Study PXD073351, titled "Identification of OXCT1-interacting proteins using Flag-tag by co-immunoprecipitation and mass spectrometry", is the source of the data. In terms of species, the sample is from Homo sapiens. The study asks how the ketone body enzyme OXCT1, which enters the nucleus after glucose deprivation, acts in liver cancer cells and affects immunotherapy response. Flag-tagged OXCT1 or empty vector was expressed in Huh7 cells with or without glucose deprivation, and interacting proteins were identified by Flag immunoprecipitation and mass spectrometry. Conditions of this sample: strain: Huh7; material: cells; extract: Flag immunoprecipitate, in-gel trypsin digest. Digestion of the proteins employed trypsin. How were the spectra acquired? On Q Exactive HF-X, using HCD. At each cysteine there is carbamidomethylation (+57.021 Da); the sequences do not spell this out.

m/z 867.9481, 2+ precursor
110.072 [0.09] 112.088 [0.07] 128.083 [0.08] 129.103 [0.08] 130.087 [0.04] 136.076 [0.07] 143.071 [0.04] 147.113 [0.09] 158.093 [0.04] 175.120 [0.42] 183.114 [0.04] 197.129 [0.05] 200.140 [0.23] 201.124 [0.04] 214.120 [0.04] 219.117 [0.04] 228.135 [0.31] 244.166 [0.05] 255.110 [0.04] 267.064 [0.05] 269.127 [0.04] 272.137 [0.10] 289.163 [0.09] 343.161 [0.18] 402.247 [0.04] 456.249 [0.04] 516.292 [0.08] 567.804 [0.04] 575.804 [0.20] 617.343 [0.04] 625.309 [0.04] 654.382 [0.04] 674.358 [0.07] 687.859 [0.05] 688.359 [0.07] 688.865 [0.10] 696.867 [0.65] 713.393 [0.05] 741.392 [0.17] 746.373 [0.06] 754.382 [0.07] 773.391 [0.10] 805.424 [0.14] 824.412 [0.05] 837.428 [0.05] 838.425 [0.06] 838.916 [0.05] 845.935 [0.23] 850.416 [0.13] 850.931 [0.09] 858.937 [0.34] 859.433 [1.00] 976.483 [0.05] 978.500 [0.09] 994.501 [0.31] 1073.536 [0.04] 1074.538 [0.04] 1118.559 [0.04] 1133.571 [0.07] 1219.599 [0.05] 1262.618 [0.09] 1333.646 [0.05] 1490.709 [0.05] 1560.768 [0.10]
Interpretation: NLDIERP(ox)TYTNLNR
Match probability: 0.70
Observed mass: 1733.882 Da
Peak identities:
  112.088 imm. R-NH3
  136.076 imm. Y
  158.093 y1-NH3
  175.120 y1
  200.140 a2
  228.135 b2
  272.137 y2-NH3
  289.163 y2
  343.161 b3
  402.247 y3
  456.249 b4
  516.292 y4
  575.804 y9²⁺
  617.343 y5
  687.859 y11-H2O²⁺
  688.359 y11-NH3²⁺
  688.865 y11-NH3²⁺ M+1
  696.867 y11²⁺
  713.393 a6
  741.392 b6
  754.382 y12²⁺
  858.937 prec-H2O²⁺
  859.433 prec-NH3²⁺
  976.483 y8-H2O
  994.501 y8
  1118.559 b9
  1133.571 y9-NH3
  1219.599 b10
  1262.618 y10-NH3
  1333.646 b11
  1560.768 b13